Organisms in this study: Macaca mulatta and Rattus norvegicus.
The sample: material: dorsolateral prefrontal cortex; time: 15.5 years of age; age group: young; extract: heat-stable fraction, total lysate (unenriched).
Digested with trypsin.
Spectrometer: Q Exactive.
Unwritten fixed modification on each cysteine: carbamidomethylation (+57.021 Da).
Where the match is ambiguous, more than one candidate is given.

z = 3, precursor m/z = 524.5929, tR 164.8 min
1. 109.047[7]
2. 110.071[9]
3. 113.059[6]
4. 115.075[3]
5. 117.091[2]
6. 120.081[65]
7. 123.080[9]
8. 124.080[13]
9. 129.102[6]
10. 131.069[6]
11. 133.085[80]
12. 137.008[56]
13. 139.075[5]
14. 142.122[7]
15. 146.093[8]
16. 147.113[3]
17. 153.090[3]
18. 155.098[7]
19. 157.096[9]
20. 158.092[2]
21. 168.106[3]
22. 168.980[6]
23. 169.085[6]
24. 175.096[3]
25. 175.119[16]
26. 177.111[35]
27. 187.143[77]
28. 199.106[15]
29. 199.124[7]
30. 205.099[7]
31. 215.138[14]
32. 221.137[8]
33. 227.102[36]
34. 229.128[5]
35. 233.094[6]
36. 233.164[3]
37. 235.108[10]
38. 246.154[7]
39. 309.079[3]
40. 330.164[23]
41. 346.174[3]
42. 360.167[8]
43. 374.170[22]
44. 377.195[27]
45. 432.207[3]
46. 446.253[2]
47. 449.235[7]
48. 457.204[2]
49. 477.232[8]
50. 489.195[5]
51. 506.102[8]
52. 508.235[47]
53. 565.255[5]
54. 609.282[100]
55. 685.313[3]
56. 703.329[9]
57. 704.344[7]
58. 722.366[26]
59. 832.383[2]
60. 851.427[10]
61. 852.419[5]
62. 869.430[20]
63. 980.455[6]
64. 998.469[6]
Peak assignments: {"175.119": "y1", "246.154": "y2", "377.195": "y3", "508.235": "y4", "609.282": "y5", "722.366": "y6", "869.430": "y7", "998.469": "y8", "215.138": "b2", "330.164": "b3", "477.232": "b4", "703.329": "b6", "158.092": "y1-NH3", "229.128": "y2-NH3", "360.167": "y3-NH3", "851.427": "y7-H2O", "980.455": "y8-H2O", "685.313": "b6-H2O", "832.383": "b7-H2O", "187.143": "a2", "449.235": "a4", "199.106": "PE-CO internal", "205.099": "TM-CO internal", "227.102": "PE internal", "233.094": "TM internal", "374.170": "FPE internal", "489.195": "DFPE internal", "120.081": "imm. F"}
Peptide: TIDFPEFLTMMAR - 99%
Modified residues: none; Matched intensity: 62%; Backbone bonds with an ion: 11 of 12; Termini: one end was not made by the enzyme